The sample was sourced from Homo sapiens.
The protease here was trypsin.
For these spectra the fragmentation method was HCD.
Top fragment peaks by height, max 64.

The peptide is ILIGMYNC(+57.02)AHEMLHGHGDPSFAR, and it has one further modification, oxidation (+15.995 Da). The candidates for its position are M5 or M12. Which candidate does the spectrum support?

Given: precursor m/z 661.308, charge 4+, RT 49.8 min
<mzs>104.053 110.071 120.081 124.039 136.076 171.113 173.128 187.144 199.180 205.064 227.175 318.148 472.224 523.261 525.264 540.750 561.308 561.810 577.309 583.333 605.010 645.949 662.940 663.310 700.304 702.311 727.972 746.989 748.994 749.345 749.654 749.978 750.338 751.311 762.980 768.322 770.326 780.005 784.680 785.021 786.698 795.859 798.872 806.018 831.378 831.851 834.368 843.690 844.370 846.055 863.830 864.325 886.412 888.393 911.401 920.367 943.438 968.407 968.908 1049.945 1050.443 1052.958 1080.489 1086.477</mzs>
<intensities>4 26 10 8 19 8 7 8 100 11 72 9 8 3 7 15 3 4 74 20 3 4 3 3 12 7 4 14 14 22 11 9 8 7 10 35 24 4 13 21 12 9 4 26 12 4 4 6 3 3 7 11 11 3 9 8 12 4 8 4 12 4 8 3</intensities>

M5 bears the modification, and the peptide is ILIGM(+15.99)YNC(+57.02)AHEMLHGHGDPSFAR. Ion(s) y18(3+) at 700.304, y14(2+) at 795.859 and y15(2+) at 831.378: match for M5, no match for M12.

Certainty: 0.99
Labelled peaks: 104.053 (imm M), 110.071 (imm H), 120.081 (imm F), 136.076 (imm Y), 171.113 (internal IG), 199.180 (a2), 205.064 (internal GM(+15.99)), 227.175 (b2), 318.148 (internal IGM(+15.99)), 472.224 (y9(2+)), 540.750 (y10(2+)), 577.309 (y5), 645.949 (y17(3+)), 700.304 (y18(3+)), 749.345 (y7), 768.322 (y20(3+)), 795.859 (y14(2+)), 806.018 (y21(3+)), 831.378 (y15(2+)), 886.412 (y8), 911.401 (y16(2+)), 943.438 (y9), 968.407 (y17(2+)), 968.908 (y17(2+) isotope), 1049.945 (y18(2+)), 1080.489 (y10)